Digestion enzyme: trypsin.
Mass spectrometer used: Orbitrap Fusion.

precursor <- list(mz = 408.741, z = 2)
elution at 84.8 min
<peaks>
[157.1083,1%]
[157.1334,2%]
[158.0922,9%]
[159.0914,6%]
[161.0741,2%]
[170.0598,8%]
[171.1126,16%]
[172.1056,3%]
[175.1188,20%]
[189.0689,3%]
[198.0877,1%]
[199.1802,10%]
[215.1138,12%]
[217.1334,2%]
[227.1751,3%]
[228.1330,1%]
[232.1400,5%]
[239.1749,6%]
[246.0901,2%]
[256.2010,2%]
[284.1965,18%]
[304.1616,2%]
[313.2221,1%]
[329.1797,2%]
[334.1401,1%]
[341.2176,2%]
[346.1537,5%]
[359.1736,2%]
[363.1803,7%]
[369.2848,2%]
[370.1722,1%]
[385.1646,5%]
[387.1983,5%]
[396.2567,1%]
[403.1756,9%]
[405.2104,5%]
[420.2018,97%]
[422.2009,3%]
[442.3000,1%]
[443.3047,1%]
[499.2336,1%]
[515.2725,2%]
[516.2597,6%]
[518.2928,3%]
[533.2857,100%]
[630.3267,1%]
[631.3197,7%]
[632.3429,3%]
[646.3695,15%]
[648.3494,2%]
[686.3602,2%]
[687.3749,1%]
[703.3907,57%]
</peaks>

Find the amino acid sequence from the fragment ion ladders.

The 2+ precursor at m/z 408.741 corresponds to a neutral mass of 815.467 Da.

Take water plus a proton (19.018) as the start and read the y series from the C-terminus:
y1 175.1188: +156.1010 = R
y2 232.1400: +57.0212 = G
y3 363.1803: +131.0403 = M
y4 420.2018: +57.0215 = G
y5 533.2857: +113.0839 = L/I
y6 646.3695: +113.0838 = L/I
y7 703.3907: +57.0212 = G
Going from the last y ion to the whole peptide (MH+): 113.08 = L/I

Beginning at a proton (1.007), read the b ions from the N-terminus:
b2 171.1126: +170.1053 = a gap that may be A + V, or G + L/I (this step gives no order)
b3 284.1965: +113.0839 = L/I

The spectrum is assigned to LGILGMGR, calculated mass 815.469 Da. These steps cannot tell L from I.

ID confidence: 99%
Peak annotations: y1-H2O (157.1083), y1-NH3 (158.0922), GM-CO internal (161.0741), b2 (171.1126), y1 (175.1188), GM internal (189.0689), IL-CO internal (199.1802), y2-NH3 (215.1138), IL internal (227.1751), y2 (232.1400), GMG internal (246.0901), a3 (256.2010), b3 (284.1965), GILG internal (341.2176), y3-NH3 (346.1537), LGMG internal (359.1736), y3 (363.1803), y4-NH3 (403.1756), y4 (420.2018), y5-NH3 (516.2597), y5 (533.2857), y6 (646.3695), y7-NH3 (686.3602), y7 (703.3907)